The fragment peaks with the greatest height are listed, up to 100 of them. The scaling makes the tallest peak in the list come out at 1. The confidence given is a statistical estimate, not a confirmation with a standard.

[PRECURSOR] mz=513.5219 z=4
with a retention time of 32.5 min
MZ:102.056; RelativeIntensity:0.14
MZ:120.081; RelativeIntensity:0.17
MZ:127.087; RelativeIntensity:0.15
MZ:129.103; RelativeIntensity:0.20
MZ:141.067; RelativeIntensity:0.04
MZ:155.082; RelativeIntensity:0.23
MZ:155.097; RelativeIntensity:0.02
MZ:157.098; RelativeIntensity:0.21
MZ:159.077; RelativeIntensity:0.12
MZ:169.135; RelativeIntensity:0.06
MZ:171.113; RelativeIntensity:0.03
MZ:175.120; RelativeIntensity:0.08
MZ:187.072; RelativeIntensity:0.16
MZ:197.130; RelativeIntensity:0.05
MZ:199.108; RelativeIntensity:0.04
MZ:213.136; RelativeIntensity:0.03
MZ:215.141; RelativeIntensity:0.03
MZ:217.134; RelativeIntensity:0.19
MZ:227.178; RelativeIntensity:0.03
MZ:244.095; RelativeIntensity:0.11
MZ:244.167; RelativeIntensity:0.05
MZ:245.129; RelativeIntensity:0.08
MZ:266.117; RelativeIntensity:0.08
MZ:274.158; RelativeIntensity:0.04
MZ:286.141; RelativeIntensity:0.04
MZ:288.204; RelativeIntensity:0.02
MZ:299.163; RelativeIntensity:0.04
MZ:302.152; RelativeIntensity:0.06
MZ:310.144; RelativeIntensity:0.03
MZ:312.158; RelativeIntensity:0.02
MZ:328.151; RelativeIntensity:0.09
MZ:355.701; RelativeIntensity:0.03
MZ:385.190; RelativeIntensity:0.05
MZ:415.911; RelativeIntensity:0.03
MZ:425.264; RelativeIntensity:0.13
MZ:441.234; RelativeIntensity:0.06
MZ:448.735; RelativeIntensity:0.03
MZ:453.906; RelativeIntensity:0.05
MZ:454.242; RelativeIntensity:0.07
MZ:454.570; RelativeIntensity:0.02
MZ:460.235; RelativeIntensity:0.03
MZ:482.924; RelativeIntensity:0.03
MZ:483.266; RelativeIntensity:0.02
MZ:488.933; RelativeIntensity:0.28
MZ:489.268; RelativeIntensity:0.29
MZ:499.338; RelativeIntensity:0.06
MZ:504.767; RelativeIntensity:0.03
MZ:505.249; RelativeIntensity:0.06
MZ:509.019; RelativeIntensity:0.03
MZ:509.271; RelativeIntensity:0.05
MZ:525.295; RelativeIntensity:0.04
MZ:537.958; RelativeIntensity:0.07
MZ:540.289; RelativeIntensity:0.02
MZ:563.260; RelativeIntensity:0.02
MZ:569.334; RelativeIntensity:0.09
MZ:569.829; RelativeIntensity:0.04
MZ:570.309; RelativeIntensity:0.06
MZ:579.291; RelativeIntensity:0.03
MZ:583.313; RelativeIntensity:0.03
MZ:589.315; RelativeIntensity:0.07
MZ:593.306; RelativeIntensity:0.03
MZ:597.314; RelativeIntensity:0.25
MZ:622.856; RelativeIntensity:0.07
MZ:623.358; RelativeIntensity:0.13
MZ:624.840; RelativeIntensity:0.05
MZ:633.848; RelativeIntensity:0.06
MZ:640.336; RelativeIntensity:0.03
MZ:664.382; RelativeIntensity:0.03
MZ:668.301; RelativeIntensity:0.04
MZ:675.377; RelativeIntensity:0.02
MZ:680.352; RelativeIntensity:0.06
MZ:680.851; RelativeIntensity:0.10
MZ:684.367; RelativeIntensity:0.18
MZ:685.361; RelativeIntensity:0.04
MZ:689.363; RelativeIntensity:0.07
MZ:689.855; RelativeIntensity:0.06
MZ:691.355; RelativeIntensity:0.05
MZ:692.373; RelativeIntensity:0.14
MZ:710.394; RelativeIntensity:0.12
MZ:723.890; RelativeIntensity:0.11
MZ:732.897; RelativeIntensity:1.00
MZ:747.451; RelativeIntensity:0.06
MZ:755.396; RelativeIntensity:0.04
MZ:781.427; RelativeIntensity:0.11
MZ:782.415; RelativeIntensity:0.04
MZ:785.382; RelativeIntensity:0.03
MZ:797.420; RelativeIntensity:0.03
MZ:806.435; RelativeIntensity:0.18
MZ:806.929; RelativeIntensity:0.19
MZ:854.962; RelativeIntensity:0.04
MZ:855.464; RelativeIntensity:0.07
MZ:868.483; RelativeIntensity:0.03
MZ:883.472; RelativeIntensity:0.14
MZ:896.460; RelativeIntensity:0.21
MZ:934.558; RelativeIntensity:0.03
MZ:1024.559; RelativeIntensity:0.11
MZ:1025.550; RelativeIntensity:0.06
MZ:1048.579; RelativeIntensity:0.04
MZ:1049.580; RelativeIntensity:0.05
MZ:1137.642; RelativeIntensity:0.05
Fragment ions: 175.12 = y1 +R, 288.20 = y2 +I, 425.26 = y3 +H, 213.14 = y3(2+), 540.29 = y4 +D, 597.31 = y5 +G, 299.16 = y5(2+), 710.39 = y6 +L, 355.70 = y6(2+), 781.43 = y7 +A, 896.46 = y8 +D, 448.74 = y8(2+), 1024.56 = y9 +K, 1137.64 = y10 +L, 633.85 = y11(2+) +E, 684.37 = y12(2+) +T, 732.90 = y13(2+) +P, 488.93 = y13(3+), 806.44 = y14(2+) +F, 537.96 = y14(3+), 854.96 = y15(2+) +P, 570.31 = y15(3+), 883.47 = y16(2+) +G, 589.32 = y16(3+), 157.10 = b2 +VG, 286.14 = b3 +E, 785.38 = b8, 624.84 = y11-18(2+), 723.89 = y13-18(2+), 797.42 = y14-18(2+), 129.10 = a2, 509.02 = p-18(4+), 509.27 = p-17(4+), 127.09 = internal-GP-28, 155.08 = internal-GP, 159.08 = internal-GE-28, 171.11 = internal-LG, 187.07 = internal-GE, 199.11 = internal-PT, 217.13 = internal-PF-28, 244.10 = internal-GEG, 245.13 = internal-PF, 302.15 = internal-GPF, 328.15 = internal-PTE, 441.23 = internal-PTEL, 569.33 = internal-PTELK, 685.36 = internal-PFPTEL, 102.06 = E immonium, 120.08 = F immonium, 489.27 = y13(3+)+i, 806.93 = y14(2+)+i, 855.46 = y15(2+)+i
Leading candidate: VGEGPFPTELKDALGDHIR - firm
Calculated monoisotopic mass: 2050.0484 Da | Precursor error: +4.9 ppm | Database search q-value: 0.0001 | Source protein: Adenylosuccinate synthetase (purA, A0A1M6D4E7) | Order taken from the database: V1-G2

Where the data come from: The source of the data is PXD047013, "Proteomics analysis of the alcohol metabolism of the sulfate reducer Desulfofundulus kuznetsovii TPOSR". The sample was obtained from Desulfofundulus sp. TPOSR. Conditions of this sample: strain: TPOSR (DSM 110707); genome: GCF_011393055.1; material: cells; treatment: lactate (20 mM) as electron donor; time: mid-exponential phase. Digestion: trypsin. Note that the data were acquired on Orbitrap Exploris 480 with HCD fragmentation.